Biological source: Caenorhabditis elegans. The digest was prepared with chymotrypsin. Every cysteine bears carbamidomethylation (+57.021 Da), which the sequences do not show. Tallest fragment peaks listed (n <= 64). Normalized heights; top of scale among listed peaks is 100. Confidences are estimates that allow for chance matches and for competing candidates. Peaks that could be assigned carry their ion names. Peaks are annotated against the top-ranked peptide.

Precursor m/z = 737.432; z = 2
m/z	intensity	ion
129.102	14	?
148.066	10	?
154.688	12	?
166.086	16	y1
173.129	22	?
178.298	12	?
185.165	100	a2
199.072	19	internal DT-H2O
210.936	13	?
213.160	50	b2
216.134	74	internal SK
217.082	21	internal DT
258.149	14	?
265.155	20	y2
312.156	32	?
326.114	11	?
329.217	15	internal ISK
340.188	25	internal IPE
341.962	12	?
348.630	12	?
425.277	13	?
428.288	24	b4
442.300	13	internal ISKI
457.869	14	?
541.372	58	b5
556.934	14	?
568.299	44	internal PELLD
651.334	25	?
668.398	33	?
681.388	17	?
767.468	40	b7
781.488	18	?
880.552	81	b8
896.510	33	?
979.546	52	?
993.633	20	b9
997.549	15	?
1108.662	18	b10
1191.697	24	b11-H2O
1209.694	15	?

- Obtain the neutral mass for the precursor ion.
  1472.849 Da, which is the difference m/z − 1.00728 multiplied by 2.

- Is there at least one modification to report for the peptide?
  No modifications to list.

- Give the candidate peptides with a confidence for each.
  {"VISKIPELLDTVF": "99%"}

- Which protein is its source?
  Long chain fatty acid elongase 5 (elo-5, Q20300), residues 111 to 123.